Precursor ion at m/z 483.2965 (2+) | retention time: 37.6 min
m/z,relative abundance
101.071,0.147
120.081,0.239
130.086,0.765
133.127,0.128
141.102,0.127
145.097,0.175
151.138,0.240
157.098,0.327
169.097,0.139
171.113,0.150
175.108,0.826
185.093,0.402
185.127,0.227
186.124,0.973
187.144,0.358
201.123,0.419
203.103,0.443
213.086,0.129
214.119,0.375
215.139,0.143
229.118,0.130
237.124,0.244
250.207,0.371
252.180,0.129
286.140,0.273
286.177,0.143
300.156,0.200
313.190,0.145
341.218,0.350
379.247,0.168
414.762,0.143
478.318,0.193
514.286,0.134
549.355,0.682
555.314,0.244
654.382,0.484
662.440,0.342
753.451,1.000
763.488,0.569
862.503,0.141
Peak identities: 151.138 (y1) | 250.207 (y2) | 379.247 (y3) | 478.318 (y4) | 549.355 (y5) | 662.440 (y6) | 763.488 (y7) | 203.103 (b2) | 133.127 (y1-18) | 185.093 (b2-18) | 286.140 (b3-18) | 175.108 (a2) | 286.177 (int(TIA)) | 300.156 (int(AVE))
Candidate: TTTIAVEVK(+4)
P(correct): 99%
Mods: a SILAC label on K9
Formula: C42H72[2H]4N10O15
Share of listed intensity explained: 39%
Bond coverage: 7 of 8
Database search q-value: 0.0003
Protein match: Vigilin (HDLBP, Q00341)
Protein's organism: Homo sapiens
Neutral mass: 964.578 Da

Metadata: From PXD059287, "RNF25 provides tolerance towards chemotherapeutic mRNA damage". Sample origin: Homo sapiens. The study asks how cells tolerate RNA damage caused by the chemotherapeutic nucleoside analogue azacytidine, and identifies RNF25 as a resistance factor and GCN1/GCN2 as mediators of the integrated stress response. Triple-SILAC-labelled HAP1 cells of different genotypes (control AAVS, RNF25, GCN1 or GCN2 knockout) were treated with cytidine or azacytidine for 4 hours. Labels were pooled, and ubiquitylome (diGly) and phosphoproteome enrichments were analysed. Sample details: strain: HAP1; material: cells; dose: 5 µM; time: 4 hours; extract: diGly (ubiquitin remnant) peptide enrichment. The protease here was trypsin. The spectra come from Q Exactive Plus, and fragmentation was by HCD.